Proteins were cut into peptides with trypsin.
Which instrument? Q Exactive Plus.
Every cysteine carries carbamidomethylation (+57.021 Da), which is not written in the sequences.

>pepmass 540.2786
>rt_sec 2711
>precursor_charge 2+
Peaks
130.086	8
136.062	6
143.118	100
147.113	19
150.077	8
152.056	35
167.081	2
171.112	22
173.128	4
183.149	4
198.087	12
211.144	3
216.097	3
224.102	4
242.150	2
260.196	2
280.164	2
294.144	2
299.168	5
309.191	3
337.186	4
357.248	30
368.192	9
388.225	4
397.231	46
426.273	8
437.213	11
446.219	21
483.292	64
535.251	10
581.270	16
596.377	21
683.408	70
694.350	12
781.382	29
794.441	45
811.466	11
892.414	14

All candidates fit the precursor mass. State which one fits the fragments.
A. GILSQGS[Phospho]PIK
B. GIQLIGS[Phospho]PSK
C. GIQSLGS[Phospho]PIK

It's C: GIQSLGS[Phospho]PIK.

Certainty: almost certain
Matched peaks:
130.086	y1-NH3
143.118	a2
147.113	y1
171.112	b2
183.149	internal PI-CO
198.087	internal QS-H2O
211.144	internal PI
216.097	internal QS
242.150	y5-H3PO4^2
260.196	y2
299.168	b3
357.248	y3
368.192	b4-H2O
426.273	y4-H3PO4
446.219	y8-H2O^2
483.292	y5-H3PO4
581.270	y5
596.377	y6-H3PO4
683.408	y7-H3PO4
694.350	y6
781.382	y7
811.466	y8-H3PO4
892.414	y8-NH3